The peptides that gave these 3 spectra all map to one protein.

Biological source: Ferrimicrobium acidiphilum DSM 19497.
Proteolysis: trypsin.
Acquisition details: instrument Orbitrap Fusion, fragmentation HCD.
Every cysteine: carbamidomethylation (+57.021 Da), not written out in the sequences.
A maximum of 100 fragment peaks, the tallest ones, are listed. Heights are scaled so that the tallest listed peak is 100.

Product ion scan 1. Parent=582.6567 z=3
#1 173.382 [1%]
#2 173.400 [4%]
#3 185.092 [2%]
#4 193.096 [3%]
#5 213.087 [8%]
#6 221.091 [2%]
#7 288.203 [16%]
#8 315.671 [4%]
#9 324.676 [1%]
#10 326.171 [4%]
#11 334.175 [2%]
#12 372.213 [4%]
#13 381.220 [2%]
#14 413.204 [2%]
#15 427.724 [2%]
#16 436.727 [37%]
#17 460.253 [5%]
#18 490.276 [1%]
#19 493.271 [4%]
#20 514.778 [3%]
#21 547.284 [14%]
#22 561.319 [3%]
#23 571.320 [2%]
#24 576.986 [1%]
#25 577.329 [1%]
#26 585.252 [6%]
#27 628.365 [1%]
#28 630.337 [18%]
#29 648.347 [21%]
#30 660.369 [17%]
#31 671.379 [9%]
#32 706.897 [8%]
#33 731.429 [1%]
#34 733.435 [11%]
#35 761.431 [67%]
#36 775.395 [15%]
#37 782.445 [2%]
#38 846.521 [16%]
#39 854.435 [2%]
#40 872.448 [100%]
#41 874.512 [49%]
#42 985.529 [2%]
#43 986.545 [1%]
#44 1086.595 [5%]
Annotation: 185.09 is int PD-CO, 193.10 is int GY-CO, 213.09 is int PD, 221.09 is int GY, 288.20 is y2, 315.67 is b6-H2O^2, 324.68 is b6^2, 326.17 is int LPD, 334.18 is int GYL, 372.21 is b7-H2O^2, 381.22 is b7^2, 413.20 is int PDLS, 427.72 is y8-H2O^2, 436.73 is y8^2, 460.25 is y4, 490.28 is b4, 493.27 is y9^2, 547.28 is y5, 561.32 is b5, 576.99 is precursor-NH3^3, 585.25 is int PDLSGD, 630.34 is b6-H2O, 648.35 is b6, 660.37 is y6, 733.44 is a7, 761.43 is b7, 775.40 is y7, 846.52 is a8, 854.44 is y8-H2O, 872.45 is y8, 874.51 is b8, 985.53 is y9, 1086.60 is b10
Plausible peptides: {"RGYLASLLPDLSGDLR": 0.99}

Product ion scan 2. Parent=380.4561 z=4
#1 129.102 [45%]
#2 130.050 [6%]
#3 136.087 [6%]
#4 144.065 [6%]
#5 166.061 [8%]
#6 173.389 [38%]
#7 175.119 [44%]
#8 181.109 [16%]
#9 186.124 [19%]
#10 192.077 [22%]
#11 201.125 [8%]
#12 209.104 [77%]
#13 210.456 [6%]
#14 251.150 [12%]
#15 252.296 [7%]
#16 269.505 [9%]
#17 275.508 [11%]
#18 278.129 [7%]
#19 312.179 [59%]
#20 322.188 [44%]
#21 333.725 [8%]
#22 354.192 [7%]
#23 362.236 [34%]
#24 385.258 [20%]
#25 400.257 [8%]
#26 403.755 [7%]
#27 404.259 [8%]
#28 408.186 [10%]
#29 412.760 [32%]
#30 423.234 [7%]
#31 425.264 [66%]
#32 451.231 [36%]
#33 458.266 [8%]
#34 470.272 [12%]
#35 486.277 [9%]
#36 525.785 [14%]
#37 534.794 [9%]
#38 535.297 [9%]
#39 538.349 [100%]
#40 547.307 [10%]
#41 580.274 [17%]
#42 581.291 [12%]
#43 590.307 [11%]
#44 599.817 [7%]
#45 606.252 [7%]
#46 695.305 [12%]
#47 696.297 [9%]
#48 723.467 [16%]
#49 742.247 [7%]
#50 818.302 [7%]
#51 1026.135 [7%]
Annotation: 175.12 is y1, 181.11 is a2, 186.12 is int GK, 209.10 is b2, 251.15 is int HL, 275.51 is y7^3, 312.18 is y2, 322.19 is b3, 333.73 is y5^2, 362.24 is y6^2, 400.26 is int TGKL, 403.76 is y7-H2O^2, 412.76 is y7^2, 423.23 is a4, 425.26 is y3, 451.23 is b4, 470.27 is y8^2, 525.79 is y9-H2O^2, 534.79 is y9^2, 535.30 is y9^2 isotope, 538.35 is y4, 580.27 is b5, 590.31 is y10-H2O^2, 695.31 is b6, 723.47 is y6
Plausible peptides: {"AHLEEDTGKLIHR": 0.99}

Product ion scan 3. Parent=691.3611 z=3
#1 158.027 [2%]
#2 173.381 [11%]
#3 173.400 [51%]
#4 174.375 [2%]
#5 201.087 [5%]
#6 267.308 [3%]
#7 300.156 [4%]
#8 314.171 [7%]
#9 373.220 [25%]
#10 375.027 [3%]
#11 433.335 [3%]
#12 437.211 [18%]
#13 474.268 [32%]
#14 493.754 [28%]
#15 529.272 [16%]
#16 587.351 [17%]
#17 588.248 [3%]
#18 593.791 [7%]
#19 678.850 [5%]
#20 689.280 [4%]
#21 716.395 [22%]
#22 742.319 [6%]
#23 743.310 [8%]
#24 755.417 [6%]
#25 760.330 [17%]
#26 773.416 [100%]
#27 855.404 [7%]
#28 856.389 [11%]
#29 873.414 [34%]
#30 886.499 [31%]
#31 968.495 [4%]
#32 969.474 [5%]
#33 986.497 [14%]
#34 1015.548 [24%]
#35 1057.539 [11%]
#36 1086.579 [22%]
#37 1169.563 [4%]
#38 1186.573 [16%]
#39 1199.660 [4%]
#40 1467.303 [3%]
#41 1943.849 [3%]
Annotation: 201.09 is int AE, 300.16 is int EIG, 314.17 is int LAE, 373.22 is y3, 474.27 is y4, 587.35 is y5, 588.25 is b5, 716.40 is y6, 742.32 is b7-H2O, 743.31 is b7-NH3, 760.33 is b7, 773.42 is y7, 855.40 is b8-H2O, 856.39 is b8-NH3, 873.41 is b8, 886.50 is y8, 968.50 is b9-H2O, 969.47 is b9-NH3, 986.50 is b9, 1015.55 is y9, 1057.54 is b10, 1086.58 is y10, 1186.57 is b11, 1199.66 is y11
Plausible peptides: {"CANELTALLAEIGELTPTR": 0.99}

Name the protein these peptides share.
Aspartyl/glutamyl-tRNA(Asn/Gln) amidotransferase subunit B (gatB, A0A0D8FYL8).

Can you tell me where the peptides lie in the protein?
AHLEEDTGKLIHR (127-139), RGYLASLLPDLSGDLR (314-329), CANELTALLAEIGELTPTR (358-376).

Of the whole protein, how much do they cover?
They cover 48 of 487 residues (10%).